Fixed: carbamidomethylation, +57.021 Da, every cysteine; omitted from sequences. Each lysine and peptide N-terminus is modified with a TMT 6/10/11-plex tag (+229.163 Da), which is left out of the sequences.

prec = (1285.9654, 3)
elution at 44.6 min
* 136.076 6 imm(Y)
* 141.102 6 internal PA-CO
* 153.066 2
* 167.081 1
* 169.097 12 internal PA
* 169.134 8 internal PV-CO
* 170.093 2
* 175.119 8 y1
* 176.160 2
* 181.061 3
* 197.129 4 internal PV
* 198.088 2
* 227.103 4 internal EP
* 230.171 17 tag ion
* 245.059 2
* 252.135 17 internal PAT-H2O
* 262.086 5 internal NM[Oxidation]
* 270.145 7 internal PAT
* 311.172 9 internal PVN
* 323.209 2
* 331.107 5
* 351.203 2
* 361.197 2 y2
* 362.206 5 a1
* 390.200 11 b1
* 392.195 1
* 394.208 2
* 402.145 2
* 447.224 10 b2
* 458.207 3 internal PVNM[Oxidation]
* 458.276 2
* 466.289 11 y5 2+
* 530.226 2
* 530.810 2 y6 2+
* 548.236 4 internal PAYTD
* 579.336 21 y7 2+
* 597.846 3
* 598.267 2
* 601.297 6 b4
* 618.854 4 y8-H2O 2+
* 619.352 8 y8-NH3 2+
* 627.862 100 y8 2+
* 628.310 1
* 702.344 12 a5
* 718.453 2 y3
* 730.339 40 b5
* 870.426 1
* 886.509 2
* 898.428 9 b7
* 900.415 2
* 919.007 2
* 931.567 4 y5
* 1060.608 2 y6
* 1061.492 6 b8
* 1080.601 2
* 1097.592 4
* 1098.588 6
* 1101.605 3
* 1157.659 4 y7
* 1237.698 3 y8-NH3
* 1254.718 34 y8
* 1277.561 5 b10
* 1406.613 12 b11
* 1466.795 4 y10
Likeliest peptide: CGPGEPAYTDEPVNM[Oxidation]SAPATVPDPPENVKWR (0.99)
Bond coverage: 16 of 30; From protein: Titin (Ttn, A2ASS6); Residues: 15356-15386; Species: Mus musculus

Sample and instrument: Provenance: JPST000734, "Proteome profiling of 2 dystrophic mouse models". The sample analysed here came from Mus musculus. Proteome profiling of tibialis anterior muscle from wild-type C57BL/6 mice and two dystrophin-deficient Duchenne muscular dystrophy models (mdx and mdx52) at three ages, with three mice per group. Each age was analysed as one TMT10 set containing all three genotypes, then fractionated by peptide isoelectric focusing. Proteolysis: trypsin. Instrument: Q Exactive; fragmentation: HCD.